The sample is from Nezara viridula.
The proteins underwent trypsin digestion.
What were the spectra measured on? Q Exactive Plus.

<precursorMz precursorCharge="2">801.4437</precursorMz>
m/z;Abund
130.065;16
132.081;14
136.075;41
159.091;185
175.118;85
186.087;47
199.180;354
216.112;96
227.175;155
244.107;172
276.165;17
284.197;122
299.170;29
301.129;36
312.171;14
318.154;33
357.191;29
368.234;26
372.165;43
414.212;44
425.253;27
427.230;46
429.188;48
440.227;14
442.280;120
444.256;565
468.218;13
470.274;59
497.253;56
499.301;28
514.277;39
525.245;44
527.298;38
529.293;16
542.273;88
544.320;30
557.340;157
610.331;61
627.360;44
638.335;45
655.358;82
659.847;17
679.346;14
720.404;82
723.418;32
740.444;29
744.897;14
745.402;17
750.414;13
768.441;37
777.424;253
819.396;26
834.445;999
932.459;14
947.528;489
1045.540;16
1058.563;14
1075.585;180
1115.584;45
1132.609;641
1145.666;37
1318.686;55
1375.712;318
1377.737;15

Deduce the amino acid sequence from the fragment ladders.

Precursor record: m/z 801.4437 | charge 2+ | neutral mass 1600.873 Da.

For the y series, read from the C-terminus and start from water plus a proton (19.018):
y1 175.118: +156.100 = R
y2 276.165: +101.047 = T
y? 720.404: +444.239 = an unresolved gap
y? 777.424: +57.020 = G
y? 834.445: +57.021 = G
y? 947.528: +113.083 = L/I
y? 1075.585: +128.057 = Q
y? 1132.609: +57.024 = G
y? 1318.686: +186.077 = W
y? 1375.712: +57.026 = G
Last y ion to whole peptide (MH+): 226.17 = possibly L/I + L/I

Series: b; read from: N-terminus; start: a proton (1.007):
b2 227.175: +226.168 = possibly L/I + L/I
b3 284.197: +57.022 = G
b4 470.274: +186.077 = W
b5 527.298: +57.024 = G
b6 655.358: +128.060 = Q
b7 768.441: +113.083 = L/I

Sequence with mass gaps: (226.168 Da)GWGQLGG(444.239 Da)TR. Each L may be isoleucine.

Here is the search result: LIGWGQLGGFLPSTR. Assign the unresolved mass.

The gap of 226.168 is LI, calculated 226.168.
The gap of 444.239 is FLPS, calculated 444.237.
Whole peptide: calculated 1600.873 Da, measured 1600.873.

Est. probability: 99%
Peak identities: immonium W at 159.091; y1 at 175.118; int. GQ at 186.087; a2 at 199.180; int. GW-CO at 216.112; b2 at 227.175; int. GW at 244.107; y2 at 276.165; b3 at 284.197; int. GQL at 299.170; int. GWG at 301.129; int. IGW at 357.191; int. WGQ at 372.165; int. IGWG at 414.212; int. GWGQ at 429.188; a4 at 442.280; b4 at 470.274; a5 at 499.301; b5 at 527.298; y10-H2O++ at 529.293; a6 at 627.360; b6-NH3 at 638.335; b6 at 655.358; y12++ at 659.847; y13-H2O++ at 679.346; y6 at 720.404; a7 at 740.444; y14++ at 744.897; y14++ iso1 at 745.402; b7 at 768.441; y7 at 777.424; y8 at 834.445; y9 at 947.528; y10-NH3 at 1058.563; y10 at 1075.585; y11-NH3 at 1115.584; y11 at 1132.609; y12 at 1318.686; y13 at 1375.712